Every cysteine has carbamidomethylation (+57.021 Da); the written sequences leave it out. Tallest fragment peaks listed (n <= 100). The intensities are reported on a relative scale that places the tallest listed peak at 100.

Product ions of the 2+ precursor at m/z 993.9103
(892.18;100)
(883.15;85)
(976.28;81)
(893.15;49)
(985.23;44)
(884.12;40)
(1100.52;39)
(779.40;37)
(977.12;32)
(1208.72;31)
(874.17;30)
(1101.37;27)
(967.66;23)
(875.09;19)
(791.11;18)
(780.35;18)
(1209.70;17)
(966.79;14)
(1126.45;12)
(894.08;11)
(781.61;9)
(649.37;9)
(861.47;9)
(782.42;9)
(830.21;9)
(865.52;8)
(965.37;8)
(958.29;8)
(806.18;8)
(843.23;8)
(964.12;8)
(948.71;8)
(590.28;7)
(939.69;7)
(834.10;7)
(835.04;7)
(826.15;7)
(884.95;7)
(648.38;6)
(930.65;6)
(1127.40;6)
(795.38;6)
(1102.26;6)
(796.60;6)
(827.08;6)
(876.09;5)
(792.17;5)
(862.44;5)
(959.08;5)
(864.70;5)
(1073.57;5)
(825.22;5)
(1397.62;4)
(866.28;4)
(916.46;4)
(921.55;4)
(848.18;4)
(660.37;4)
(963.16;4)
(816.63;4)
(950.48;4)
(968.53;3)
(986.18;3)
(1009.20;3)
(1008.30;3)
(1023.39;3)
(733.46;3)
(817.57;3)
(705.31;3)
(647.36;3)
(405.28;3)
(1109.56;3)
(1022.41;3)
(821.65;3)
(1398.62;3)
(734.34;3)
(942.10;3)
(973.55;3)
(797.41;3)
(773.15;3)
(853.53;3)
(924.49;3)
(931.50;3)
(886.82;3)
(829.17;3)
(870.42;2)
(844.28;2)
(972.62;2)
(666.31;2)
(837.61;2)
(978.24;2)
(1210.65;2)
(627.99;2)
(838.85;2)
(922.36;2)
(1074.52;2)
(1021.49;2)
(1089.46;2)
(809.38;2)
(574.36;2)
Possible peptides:
1) SDSRCSGFNDRDNRDW, probability 99%
Monoisotopic mass: 1985.8034 Da
Precursor error: +1.3 ppm
Explained intensity: 29%
Bond coverage: 5 of 15
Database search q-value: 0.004
Protein: Uromodulin (UMOD, P07911)
Residues: 362-377
Species: Homo sapiens
Measured neutral mass: 1985.806 Da
Assignments:
ion	m/z
y4	590.28
y5	705.31
y6	861.47
y7	976.28
b10	1126.45
b12	1397.62
b15++	892.18
y7-H2O	958.29
p-H2O++	985.23
y6 M+1	862.44
y7 M+1	977.12
b10 M+1	1127.40
b12 M+1	1398.62

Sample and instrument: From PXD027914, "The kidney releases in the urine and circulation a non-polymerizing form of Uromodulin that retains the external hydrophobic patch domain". Organism(s): Homo sapiens. Digestion of the proteins employed chymotrypsin. Precursors were fragmented using CID. Fragment tolerance: 0.5 m/z.